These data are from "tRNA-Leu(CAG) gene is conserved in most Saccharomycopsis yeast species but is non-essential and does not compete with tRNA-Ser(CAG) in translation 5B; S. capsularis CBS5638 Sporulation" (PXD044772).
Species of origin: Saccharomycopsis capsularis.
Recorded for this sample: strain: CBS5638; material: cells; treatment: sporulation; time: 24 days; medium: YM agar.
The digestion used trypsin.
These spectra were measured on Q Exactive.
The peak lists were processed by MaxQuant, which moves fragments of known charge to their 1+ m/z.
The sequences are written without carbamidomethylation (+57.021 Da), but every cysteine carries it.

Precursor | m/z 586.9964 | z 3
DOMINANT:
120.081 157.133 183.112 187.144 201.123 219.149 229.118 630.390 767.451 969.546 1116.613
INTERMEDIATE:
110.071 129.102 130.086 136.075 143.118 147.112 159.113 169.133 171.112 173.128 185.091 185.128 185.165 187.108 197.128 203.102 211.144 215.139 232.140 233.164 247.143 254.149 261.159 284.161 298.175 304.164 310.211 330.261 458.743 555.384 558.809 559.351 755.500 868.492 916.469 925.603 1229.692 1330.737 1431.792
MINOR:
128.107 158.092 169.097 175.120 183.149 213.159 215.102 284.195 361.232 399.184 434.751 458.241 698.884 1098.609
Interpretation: LDVTTIFTTHATLLGR
Probability: 99%
Molecular formula: C79H131N21O24 | Mass error: -0.1 ppm | Share of listed intensity explained: 56% | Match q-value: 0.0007 | From protein: Glycogen [starch] synthase (DASC09_047170, A0AAV5QR77) | Measured neutral mass: 1757.967 Da
Fragment assignments: H immonium = 110.071 | F immonium = 120.081 | internal LG-CO = 143.118 | y1-NH3 = 158.092 | internal LG = 171.112 | y1 = 175.120 | internal TT-H2O = 185.091 | internal DV-CO = 187.108 | internal TI-CO = 187.144 | internal TI-H2O = 197.128 | a2 = 201.123 | internal TT = 203.102 | internal DV = 215.102 | internal TI = 215.139 | b2 = 229.118 | y2 = 232.140 | internal IF-CO = 233.164 | internal IF = 261.159 | internal LLG = 284.195 | y8²⁺ = 434.751 | y10²⁺ = 558.809 | y5 = 559.351 | y6 = 630.390 | y7 = 767.451 | y8 = 868.492 | y9 = 969.546 | y10-H2O = 1098.609 | y10 = 1116.613 | y11 = 1229.692 | y12 = 1330.737 | y13 = 1431.792